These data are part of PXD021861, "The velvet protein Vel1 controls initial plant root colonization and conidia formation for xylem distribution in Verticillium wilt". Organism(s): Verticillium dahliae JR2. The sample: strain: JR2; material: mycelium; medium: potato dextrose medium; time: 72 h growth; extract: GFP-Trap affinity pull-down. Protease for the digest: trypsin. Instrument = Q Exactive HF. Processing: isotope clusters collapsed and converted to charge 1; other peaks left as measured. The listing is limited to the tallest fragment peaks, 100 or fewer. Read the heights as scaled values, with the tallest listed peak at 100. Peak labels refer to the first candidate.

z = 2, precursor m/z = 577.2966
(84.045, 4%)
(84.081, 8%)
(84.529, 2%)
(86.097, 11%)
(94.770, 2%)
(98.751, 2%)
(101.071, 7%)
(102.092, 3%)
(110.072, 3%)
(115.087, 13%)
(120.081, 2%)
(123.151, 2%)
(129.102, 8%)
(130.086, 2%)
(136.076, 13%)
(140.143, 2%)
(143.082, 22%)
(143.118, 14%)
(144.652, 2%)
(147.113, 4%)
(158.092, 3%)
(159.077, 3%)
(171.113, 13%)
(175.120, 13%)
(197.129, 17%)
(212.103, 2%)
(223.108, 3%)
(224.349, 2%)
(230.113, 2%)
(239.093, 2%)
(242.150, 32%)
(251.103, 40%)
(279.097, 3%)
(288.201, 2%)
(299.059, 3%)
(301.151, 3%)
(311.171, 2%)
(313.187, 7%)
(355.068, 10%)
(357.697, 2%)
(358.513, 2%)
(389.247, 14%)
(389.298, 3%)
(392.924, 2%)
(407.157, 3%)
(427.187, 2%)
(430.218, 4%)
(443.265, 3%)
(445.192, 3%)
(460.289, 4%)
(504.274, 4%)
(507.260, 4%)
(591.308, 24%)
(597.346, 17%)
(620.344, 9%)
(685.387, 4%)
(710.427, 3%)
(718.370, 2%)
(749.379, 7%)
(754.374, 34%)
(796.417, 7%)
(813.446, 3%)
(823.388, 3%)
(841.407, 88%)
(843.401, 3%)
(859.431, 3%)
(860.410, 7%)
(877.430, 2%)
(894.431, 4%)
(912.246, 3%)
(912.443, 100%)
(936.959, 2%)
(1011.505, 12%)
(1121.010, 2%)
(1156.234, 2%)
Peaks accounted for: 175.120: y1+ +R | 288.201: y2+ +L | 389.247: y3+ +T | 504.274: y4+ +D | 591.308: y5+ +S | 754.374: y6+ +Y | 841.407: y7+ +S | 912.443: y8+ +A | 1011.505: y9+ +V | 143.082: b2+ +AA | 242.150: b3+ +V | 313.187: b4+ +A | 158.092: y1-NH3+ | 823.388: y7-H2O+ | 894.431: y8-H2O+ | 115.087: a2+ | 143.118: AV-CO internal | 159.077: AS internal | 171.113: AV internal | 223.108: SY-CO internal | 251.103: SY internal | 86.097: L/I immonium | 136.076: Y immonium
Proposed peptide: AAVASYSDTLR
Certainty: high
Next best: n/a
Mods: none; Precursor error: +1.0 ppm; Bonds covered: 9 of 10; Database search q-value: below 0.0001; Observed mass: 1152.579 Da; Order not shown by the fragments: none